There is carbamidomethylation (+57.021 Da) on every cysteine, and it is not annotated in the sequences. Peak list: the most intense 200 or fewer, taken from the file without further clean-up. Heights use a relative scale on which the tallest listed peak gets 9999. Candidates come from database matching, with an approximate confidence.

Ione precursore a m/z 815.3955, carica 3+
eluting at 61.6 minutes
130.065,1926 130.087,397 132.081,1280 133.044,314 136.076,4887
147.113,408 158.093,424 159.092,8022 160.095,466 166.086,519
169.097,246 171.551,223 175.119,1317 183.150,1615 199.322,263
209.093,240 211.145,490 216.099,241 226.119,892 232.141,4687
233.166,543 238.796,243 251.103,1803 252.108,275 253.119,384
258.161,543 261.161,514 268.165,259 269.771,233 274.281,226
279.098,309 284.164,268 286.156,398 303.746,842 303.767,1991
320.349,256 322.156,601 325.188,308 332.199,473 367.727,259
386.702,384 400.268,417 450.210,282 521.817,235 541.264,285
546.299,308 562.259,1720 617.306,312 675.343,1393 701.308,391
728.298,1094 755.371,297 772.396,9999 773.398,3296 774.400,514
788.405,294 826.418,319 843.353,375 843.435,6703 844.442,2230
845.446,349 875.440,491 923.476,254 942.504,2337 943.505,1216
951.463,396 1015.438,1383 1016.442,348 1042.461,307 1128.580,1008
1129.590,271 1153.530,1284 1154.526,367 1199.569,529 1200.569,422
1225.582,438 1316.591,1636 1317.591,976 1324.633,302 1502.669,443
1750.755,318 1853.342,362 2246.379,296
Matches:
1) DYSPQHPGTGLYWVAPLNTDGR (very strong)
Elemental formula: C110H158N30O34
Precursor error: +3.7 ppm
Cleavages seen: 11 of 21
Protein: Olfactomedin 4 (OLFM4, F7DPZ6)
Position in protein: 266-287
Protein's organism: Equus caballus
Precursor neutral mass: 2443.165 Da
Order not fixed by the main ion series: D1-Y2, S3-H6, P7-L11, N18-D20
Peak annotations: 175.119 [y1 +R]; 232.141 [y2 +G]; 562.259 [y5 +NTD]; 675.343 [y6 +L]; 772.396 [y7 +P]; 386.702 [y7(2+)]; 843.435 [y8 +A]; 942.504 [y9 +V]; 1128.580 [y10 +W]; 279.098 [b2 +DY]; 728.298 [b6]; 1153.530 [b11]; 1316.591 [b12 +Y]; 1502.669 [b13 +W]; 158.093 [y1-NH3]; 216.099 [y4-NH3(2+)]; 755.371 [y7-NH3]; 251.103 [a2]; 169.097 [internal AP]; 183.150 [internal PL-CO]; 211.145 [internal PL]; 226.119 [internal PQ]; 258.161 [internal WV-CO]; 268.165 [internal VAP]; 286.156 [internal WV]; 325.188 [internal PLN]; 450.210 [internal SPQH]; 541.264 [internal PLNTD]; 136.076 [immonium Y]; 159.092 [immonium W]; 160.095 [immonium W 13C]; 252.108 [a2 13C]; 773.398 [y7 13C]; 774.400 [y7 13C2]; 844.442 [y8 13C]; 845.446 [y8 13C2]; 943.505 [y9 13C]; 1129.590 [y10 13C]; 1154.526 [b11 13C]; 1317.591 [b12 13C]

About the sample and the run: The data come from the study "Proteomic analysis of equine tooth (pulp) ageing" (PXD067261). Sampled organism(s): Equus caballus. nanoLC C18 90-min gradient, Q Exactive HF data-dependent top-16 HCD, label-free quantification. Conditions of this sample: material: dental pulp of cheek tooth; extract: guanidine hydrochloride extract. Enzymatic digestion was performed using trypsin. The mass spectrometer used for acquisition was Q Exactive HF.